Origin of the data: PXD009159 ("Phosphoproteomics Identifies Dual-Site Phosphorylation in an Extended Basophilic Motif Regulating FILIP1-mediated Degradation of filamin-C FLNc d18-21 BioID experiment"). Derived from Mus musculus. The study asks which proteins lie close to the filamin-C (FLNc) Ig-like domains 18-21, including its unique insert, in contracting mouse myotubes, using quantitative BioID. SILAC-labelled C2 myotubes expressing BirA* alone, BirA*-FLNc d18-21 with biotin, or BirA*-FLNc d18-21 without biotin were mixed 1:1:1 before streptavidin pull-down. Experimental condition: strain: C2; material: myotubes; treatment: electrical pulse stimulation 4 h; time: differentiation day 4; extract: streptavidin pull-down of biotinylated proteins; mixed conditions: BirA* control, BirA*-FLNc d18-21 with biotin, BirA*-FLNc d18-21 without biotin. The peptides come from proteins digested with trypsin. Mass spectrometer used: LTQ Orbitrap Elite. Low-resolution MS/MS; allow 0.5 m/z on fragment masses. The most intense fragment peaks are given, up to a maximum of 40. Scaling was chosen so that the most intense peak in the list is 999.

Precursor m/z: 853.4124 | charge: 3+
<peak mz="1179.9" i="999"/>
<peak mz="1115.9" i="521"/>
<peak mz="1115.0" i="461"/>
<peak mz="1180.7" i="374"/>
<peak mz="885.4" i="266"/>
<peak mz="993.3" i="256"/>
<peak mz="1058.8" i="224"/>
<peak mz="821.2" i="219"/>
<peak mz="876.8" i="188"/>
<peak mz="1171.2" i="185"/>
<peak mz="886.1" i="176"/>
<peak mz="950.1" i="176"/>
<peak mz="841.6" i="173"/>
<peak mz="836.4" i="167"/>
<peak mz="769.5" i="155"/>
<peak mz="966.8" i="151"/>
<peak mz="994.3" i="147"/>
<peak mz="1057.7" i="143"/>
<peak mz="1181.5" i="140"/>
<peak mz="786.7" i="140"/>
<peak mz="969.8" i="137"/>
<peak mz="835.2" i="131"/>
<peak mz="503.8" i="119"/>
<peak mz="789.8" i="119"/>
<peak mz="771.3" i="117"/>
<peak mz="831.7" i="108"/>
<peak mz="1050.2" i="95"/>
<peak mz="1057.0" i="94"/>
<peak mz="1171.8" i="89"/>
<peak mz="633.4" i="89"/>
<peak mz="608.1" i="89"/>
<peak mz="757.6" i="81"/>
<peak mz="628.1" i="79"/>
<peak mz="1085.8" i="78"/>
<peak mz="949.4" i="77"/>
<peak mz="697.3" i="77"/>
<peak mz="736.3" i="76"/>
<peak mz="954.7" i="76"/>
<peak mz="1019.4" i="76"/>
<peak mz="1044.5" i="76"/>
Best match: SLEDESQETFGSLEK[Label:13C(6)15N(2)]ENLESLR[Label:13C(6)15N(4)]
How sure: 99%
Mods: a heavy SILAC label on K15 and a heavy SILAC label on R22
Formula: C94[13C]12H170N22[15N]6O44
Theoretical neutral mass: 2557.2150 Da
Precursor error: +0.1 ppm
Matched intensity: 43%
Protein: Nestin (Nes, Q6P5H2)
Neutral mass: 2557.215 Da
Ions assigned:
1179.9,y20++
1115.0,y19++
885.4,y15++
993.3,y17++
821.2,y14++
966.8,b17++
1057.7,y18++
503.8,y8++
771.3,b7-H2O
633.4,a6 or y16+++
949.4,y16++
697.3,y12++
1019.4,b9